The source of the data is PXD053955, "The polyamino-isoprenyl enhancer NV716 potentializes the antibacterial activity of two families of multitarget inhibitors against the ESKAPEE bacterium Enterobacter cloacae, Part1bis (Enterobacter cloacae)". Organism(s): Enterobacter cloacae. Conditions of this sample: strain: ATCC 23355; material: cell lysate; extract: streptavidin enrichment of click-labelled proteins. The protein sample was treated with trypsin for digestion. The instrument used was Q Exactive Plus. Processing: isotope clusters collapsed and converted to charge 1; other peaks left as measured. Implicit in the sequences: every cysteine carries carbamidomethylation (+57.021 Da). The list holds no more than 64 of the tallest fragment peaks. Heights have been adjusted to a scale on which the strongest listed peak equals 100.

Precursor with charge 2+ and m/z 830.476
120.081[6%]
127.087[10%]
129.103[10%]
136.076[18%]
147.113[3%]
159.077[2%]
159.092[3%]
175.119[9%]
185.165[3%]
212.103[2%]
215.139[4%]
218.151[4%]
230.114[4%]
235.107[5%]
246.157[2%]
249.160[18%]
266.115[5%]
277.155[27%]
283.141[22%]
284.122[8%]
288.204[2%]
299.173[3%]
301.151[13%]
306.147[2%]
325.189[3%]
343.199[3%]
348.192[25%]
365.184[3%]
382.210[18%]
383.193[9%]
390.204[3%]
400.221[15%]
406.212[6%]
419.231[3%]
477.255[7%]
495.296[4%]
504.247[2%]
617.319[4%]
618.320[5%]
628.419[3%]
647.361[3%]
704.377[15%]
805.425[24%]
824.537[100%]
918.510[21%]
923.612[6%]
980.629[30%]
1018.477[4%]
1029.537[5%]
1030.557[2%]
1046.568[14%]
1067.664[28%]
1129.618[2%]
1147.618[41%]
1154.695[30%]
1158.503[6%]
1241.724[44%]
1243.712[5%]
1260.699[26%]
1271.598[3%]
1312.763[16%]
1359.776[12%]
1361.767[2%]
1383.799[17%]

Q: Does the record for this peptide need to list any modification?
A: No, nothing to report.

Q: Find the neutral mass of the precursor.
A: Subtract 1.00728 from the m/z and multiply the result by 2: 1658.937 Da.

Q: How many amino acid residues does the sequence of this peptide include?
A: Number of residues: 16.

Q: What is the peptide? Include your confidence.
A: LYAASSSGVPVNLLIR
Reliability: confident, 99%

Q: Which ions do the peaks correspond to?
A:
ion	m/z
y1 +R	175.119
y2 +I	288.204
y5 +NLL	628.419
y7 +PV	824.537
y8 +V	923.612
y9 +G	980.629
y10 +S	1067.664
y11 +S	1154.695
y12 +S	1241.724
y13 +A	1312.763
y14 +A	1383.799
b2 +LY	277.155
b3 +A	348.192
b4 +A	419.231
a2	249.160
AS internal	159.077
AAS-H2O internal	212.103
AAS internal	230.114
YA internal	235.107
YAA internal	306.147
imm Y	136.076

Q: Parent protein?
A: Polyphosphate kinase (ppk1, A0A427KKB0), residues 547 to 562; number of other genes with the same peptide: 2.

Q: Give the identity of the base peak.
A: Assignment for m/z 824.537: y7, i.e. the last 7 residues (PVNLLIR), charge 1+.

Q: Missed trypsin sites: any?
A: Zero.